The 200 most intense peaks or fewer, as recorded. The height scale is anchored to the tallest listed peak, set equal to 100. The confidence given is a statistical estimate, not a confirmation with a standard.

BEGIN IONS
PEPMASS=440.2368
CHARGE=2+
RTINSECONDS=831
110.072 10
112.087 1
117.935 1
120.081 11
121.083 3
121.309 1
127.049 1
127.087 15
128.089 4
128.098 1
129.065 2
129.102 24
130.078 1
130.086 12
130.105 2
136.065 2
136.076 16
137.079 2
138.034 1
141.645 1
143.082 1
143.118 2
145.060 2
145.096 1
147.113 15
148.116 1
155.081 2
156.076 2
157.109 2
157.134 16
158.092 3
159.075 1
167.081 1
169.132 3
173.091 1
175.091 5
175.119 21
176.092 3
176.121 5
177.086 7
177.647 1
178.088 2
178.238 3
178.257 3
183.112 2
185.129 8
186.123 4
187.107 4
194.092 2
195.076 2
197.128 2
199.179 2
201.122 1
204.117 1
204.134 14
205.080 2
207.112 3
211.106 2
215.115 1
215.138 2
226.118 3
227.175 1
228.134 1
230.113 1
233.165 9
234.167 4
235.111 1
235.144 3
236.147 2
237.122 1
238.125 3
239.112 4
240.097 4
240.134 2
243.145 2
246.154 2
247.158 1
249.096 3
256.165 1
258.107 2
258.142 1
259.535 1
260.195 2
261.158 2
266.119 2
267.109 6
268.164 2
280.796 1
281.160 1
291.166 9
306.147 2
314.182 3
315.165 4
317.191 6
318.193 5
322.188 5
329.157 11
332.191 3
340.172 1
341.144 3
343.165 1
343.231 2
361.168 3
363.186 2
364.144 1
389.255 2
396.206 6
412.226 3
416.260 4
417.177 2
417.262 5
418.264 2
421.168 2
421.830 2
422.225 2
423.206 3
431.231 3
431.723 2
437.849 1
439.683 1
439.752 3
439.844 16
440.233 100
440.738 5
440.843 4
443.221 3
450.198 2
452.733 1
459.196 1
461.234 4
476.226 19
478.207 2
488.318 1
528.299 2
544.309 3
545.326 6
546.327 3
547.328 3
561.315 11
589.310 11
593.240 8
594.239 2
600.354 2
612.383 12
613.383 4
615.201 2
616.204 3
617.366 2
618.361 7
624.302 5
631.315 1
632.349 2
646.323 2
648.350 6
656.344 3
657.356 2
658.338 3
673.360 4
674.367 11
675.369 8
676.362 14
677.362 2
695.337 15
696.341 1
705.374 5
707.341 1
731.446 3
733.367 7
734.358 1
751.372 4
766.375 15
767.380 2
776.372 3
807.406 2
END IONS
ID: IAAYEQGK
ID confidence: 90%
Modified residues: none
Molecular formula: C39H62N10O13
Theoretical neutral mass: 878.4498 Da
Backbone bonds with an ion: 7 of 7
Assigned peaks:
- 147.113: y1 +K
- 204.134: y2 +G
- 332.191: y3 +Q
- 461.234: y4 +E
- 624.302: y5 +Y
- 695.337: y6 +A
- 766.375: y7 +A
- 185.129: b2 +IA
- 256.165: b3 +A
- 129.102: y1-H2O
- 130.086: y1-NH3
- 186.123: y2-H2O
- 187.107: y2-NH3
- 314.182: y3-H2O
- 315.165: y3-NH3
- 443.221: y4-H2O
- 157.134: a2
- 431.231: precursor-H2O++
- 431.723: precursor-NH3++
- 440.233: precursor++
- 306.147: internal-AAY
- 136.076: Y immonium
- 130.105: y1-H2O M+1
- 137.079: Y immonium M+1
- 148.116: y1 M+1
- 440.738: precursor++ M+1
- 696.341: y6 M+1
- 767.380: y7 M+1

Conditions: The sample was obtained from Moorella thermoacetica ATCC 39073. The sample: strain: ATCC 39073. Protease: trypsin. Which instrument and fragmentation? Orbitrap Fusion Lumos and HCD.